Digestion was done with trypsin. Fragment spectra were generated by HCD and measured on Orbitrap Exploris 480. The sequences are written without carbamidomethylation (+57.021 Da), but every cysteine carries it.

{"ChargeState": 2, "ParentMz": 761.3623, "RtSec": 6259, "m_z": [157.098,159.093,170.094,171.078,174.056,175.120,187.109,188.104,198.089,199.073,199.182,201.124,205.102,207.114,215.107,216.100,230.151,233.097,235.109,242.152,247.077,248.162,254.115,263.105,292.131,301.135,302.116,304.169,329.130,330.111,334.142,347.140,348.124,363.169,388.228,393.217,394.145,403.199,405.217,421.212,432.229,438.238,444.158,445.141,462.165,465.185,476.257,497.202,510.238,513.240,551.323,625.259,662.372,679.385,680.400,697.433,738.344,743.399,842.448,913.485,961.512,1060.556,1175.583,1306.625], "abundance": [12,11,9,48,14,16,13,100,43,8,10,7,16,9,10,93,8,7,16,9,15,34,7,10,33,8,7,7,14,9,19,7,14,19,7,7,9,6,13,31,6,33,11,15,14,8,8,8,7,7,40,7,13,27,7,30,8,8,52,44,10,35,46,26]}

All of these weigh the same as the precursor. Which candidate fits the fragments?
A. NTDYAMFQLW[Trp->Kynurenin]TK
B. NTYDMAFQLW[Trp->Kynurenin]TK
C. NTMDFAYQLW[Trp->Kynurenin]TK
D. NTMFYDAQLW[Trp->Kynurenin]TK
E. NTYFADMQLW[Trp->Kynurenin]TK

Choice C (NTMDFAYQLW[Trp->Kynurenin]TK).

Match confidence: 90%
Assignments: y2+ +TK at 248.16; y3+ +W[Trp->Kynurenin] at 438.24; y4+ +L at 551.32; y5+ +Q at 679.39; y6+ +Y at 842.45; y7+ +A at 913.49; y8+ +F at 1060.56; y9+ +D at 1175.58; y10+ +M at 1306.63; b2+ +NT at 216.10; b3+ +M at 347.14; b4+ +D at 462.17; y2-H2O+ at 230.15; y3-NH3+ at 421.21; b2-H2O+ at 198.09; b2-NH3+ at 199.07; b3-H2O+ at 329.13; b3-NH3+ at 330.11; b4-H2O+ at 444.16; b4-NH3+ at 445.14; a2+ at 188.10; int. TM-CO at 205.10; int. AY-CO at 207.11; int. TM at 233.10; int. AY at 235.11; int. QL at 242.15; int. MD at 247.08; int. DF at 263.11; int. YQ at 292.13; int. LW[Trp->Kynurenin] at 304.17; int. DFA at 334.14; int. TMD at 348.12; int. AYQ at 363.17; int. MDF at 394.15; int. YQL at 405.22; int. QLW[Trp->Kynurenin] at 432.23; int. MDFA at 465.19; int. AYQL at 476.26; int. FAYQ at 510.24; Imm-W at 159.09